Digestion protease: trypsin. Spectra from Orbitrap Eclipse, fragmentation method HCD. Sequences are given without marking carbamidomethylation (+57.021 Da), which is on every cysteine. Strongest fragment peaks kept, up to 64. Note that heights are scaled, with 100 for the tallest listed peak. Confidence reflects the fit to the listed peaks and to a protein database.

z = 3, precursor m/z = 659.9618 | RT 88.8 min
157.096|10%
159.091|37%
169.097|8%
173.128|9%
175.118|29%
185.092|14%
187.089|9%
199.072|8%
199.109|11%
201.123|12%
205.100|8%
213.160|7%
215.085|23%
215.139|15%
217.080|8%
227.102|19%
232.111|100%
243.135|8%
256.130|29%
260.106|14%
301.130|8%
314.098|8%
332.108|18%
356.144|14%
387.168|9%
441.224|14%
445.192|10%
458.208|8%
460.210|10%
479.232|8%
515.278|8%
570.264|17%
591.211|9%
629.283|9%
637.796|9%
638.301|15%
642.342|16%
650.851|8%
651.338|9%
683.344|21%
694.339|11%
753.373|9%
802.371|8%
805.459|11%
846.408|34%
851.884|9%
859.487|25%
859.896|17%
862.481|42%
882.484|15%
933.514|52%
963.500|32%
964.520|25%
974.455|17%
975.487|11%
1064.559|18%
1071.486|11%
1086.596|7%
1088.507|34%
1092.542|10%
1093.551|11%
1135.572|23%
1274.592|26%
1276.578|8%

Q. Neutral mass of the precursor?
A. First m/z − 1.00728, then × 3: 1976.864 Da.

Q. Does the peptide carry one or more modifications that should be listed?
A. None to report.

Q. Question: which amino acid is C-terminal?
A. R (arginine).

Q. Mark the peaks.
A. 175.12 [y_1], 441.22 [y_3], 570.26 [y_4], 683.34 [y_5], 846.41 [y_6], 974.46 [y_7], 1088.51 [y_8], 1274.59 [y_9], 637.80 [y_9(2+)], 694.34 [y_10(2+)], 802.37 [y_12(2+)], 859.90 [y_13(2+)], 260.11 [b_2], 591.21 [b_5], 479.23 [y_7-NH3(2+)], 1071.49 [y_8-NH3], 629.28 [y_9-NH3(2+)], 232.11 [a_2], 314.10 [int(DTD-H2O)], 332.11 [int(DTD)], 445.19 [int(DTDI)], 159.09 [immonium W]

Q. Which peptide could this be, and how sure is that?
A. CVDTDIWNQYLEHER, probability 99%

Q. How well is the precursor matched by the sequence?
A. The computed m/z is 659.9635; the error is therefore -2.6 ppm.